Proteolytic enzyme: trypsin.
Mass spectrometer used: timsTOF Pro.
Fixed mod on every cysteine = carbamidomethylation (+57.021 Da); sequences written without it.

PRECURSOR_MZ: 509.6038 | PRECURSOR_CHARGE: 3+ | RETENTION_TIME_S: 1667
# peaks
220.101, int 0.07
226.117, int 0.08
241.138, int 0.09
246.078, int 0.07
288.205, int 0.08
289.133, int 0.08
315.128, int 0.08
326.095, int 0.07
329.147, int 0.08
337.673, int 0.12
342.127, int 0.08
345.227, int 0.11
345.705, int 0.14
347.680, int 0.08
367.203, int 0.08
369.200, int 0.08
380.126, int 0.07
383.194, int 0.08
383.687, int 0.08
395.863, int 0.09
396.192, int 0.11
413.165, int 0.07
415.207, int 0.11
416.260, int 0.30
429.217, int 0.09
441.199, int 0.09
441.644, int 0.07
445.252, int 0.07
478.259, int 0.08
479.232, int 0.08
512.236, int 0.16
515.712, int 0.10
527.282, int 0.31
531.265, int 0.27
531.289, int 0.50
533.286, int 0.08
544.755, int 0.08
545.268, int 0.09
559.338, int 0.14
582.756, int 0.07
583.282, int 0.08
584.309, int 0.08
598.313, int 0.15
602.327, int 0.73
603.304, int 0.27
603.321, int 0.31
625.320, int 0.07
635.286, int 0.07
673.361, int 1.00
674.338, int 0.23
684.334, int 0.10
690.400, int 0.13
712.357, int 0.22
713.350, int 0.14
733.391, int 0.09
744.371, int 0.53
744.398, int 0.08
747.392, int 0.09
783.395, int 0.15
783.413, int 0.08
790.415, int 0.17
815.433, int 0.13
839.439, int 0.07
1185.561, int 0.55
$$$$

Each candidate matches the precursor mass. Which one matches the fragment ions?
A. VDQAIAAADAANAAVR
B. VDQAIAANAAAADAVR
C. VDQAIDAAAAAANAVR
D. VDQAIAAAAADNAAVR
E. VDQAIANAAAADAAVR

Option E, VDQAIANAAAADAAVR. b and y ions matched: 4 for A, 8 for B, 3 for C, 4 for D and 11 for E.

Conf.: almost certain
What each peak is: 345.227 (y3); 416.260 (y4); 531.289 (y5); 602.327 (y6); 673.361 (y7); 744.398 (y8); 815.433 (y9); 527.282 (b5); 598.313 (b6); 712.357 (b7); 783.395 (b8); 584.309 (y6-18); 396.192 (b4-18); 315.128 (internal-DQA); 329.147 (internal-AAAD)
Further peaks fit a co-eluting peptide: EDVPDEVAAAYHGR (3+), giving 369.200 (y3); 441.199 (b4); 674.338 (y6); 1185.561 (y11)